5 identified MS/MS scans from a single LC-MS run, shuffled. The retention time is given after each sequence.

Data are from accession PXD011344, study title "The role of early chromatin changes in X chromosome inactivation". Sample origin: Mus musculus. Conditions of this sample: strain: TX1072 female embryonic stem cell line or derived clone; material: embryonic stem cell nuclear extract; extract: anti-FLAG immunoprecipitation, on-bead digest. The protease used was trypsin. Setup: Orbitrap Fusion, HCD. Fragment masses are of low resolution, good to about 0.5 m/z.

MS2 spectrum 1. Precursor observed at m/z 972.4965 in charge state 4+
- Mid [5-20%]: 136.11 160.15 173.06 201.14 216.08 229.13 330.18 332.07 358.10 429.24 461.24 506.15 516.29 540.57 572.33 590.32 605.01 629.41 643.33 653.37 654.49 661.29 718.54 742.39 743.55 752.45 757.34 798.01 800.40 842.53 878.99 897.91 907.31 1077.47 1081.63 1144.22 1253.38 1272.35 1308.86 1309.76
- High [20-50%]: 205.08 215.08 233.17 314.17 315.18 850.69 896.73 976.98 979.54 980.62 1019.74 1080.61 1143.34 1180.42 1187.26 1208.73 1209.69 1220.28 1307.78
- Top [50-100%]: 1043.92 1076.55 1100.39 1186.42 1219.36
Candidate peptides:
- MTVEEAVAEGVIDRDTASSILTYQVQTGGIVHSNPAK - 99%
Peaks accounted for:
429.24: y4
516.29: y5
653.37: y6
752.45: y7
979.54: y10
1080.61: y11
1208.73: y12
605.01: y12^2+
1307.78: y13
654.49: y13^2+
850.69: y16^2+
907.31: y17^2+
1272.35: y24^2+
976.98: y28^3+
1019.74: y29^3+
1076.55: y31^3+
1100.39: y32^3+
1143.34: y33^3+
1186.42: y34^3+
1219.36: y35^3+
233.17: b2
332.07: b3
461.24: b4
590.32: b5
661.29: b6
201.14: y2-17
314.17: b3-18
572.33: b5-18
643.33: b6-18
742.39: b7-18
205.08: a2
215.08: b2-18 or y4^2+
718.54: y14^2+ or y21-18^3+
136.11: Imm-Y
1081.63: y11 isotope
1209.69: y12 isotope
1308.86: y13 isotope
tR = 84.9 min

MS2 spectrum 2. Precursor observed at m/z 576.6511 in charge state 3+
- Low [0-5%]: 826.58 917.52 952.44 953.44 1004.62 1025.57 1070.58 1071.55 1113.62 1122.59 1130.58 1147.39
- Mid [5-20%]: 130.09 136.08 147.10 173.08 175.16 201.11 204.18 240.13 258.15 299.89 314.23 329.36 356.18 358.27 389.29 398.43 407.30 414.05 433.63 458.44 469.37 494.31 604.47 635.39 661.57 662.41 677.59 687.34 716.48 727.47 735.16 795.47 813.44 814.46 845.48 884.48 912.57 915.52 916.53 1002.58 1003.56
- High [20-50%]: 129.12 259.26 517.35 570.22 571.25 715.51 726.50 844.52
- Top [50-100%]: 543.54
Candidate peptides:
- RQALEQSAEGLIREK - 99%
Peaks accounted for:
147.10: y1
715.51: y6
358.27: y6^2+
844.52: y7
915.52: y8
1002.58: y9
1130.58: y10
687.34: y12^2+
356.18: b3
469.37: b4
726.50: b6
813.44: b7
407.30: b7^2+
884.48: b8
1070.58: b10
258.15: y2-18
259.26: y2-17
826.58: y7-18
795.47: b7-18
398.43: b7-18^2+
129.12: a1 or y1-18
716.48: y6 isotope
727.47: b6 isotope
845.48: y7 isotope
916.53: y8 isotope
1003.56: y9 isotope
1071.55: b10 isotope
tR = 21.7 min

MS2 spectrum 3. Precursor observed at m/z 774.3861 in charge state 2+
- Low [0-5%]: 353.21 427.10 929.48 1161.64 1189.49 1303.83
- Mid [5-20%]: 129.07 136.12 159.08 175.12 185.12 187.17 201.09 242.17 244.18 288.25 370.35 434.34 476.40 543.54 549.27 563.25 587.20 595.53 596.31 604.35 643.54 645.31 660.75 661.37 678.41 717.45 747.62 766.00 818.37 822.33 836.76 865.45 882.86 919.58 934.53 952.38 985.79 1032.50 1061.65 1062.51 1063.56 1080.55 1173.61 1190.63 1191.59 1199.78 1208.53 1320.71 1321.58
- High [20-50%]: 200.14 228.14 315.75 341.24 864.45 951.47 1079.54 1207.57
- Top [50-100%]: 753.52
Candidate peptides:
- NLLQQSWEDMKR - 99%
Peaks accounted for:
175.12: y1
434.34: y3
549.27: y4
678.41: y5
864.45: y6
951.47: y7
476.40: y7^2+
1079.54: y8
1207.57: y9
604.35: y9^2+
1320.71: y10
660.75: y10^2+
717.45: y11^2+
228.14: b2
341.24: b3
934.53: y7-17
1062.51: y8-17
1189.49: y9-18
1190.63: y9-17
595.53: y9-18^2+
200.14: a2
159.08: Imm-W
865.45: y6 isotope
952.38: y7 isotope
1063.56: y8-17 isotope
1080.55: y8 isotope
1191.59: y9-17 isotope
1208.53: y9 isotope
1321.58: y10 isotope
tR = 42.2 min

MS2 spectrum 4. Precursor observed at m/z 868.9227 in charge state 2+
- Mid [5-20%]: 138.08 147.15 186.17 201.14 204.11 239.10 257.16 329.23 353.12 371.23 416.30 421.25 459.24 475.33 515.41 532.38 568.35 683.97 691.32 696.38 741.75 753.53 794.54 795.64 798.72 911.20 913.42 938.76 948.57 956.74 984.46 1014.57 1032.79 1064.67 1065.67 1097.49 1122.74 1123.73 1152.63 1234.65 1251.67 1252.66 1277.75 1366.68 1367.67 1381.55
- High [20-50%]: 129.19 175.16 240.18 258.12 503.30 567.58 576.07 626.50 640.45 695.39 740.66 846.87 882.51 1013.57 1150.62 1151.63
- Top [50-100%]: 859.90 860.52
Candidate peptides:
- EQLDTHMELHSQLR - 99%
Peaks accounted for:
175.16: y1
416.30: y3
503.30: y4
640.45: y5
753.53: y6
882.51: y7
1013.57: y8
1150.62: y9
576.07: y9^2+
1251.67: y10
626.50: y10^2+
1366.68: y11
683.97: y11^2+
740.66: y12^2+
258.12: b2
371.23: b3
984.46: b8
1097.49: b9
795.64: y13-18^2+
240.18: b2-18
353.12: b3-18
859.90: precursor-18^2+
1014.57: y8 isotope
1252.66: y10 isotope
1367.67: y11 isotope
tR = 24.0 min

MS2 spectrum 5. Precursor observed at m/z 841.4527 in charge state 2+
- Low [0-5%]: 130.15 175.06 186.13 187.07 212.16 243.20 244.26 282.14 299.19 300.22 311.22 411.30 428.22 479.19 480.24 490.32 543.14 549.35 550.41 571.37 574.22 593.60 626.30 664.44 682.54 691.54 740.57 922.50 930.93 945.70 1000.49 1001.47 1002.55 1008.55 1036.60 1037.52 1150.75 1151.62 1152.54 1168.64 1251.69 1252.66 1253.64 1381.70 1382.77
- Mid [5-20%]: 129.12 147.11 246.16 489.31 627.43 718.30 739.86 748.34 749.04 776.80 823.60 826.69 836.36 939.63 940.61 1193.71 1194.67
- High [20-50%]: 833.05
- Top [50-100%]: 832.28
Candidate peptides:
- VSPNVTQPVRDLGSGR - 99%
Peaks accounted for:
175.06: y1
489.31: y5
823.60: b8
922.50: b9
1193.71: b11
939.63: y9-17
1168.64: y11-17
1381.70: y13-17
480.24: b5-17
832.28: precursor-18^2+
490.32: y5 isotope
940.61: y9-17 isotope
1194.67: b11 isotope
1382.77: y13-17 isotope
tR = 25.6 min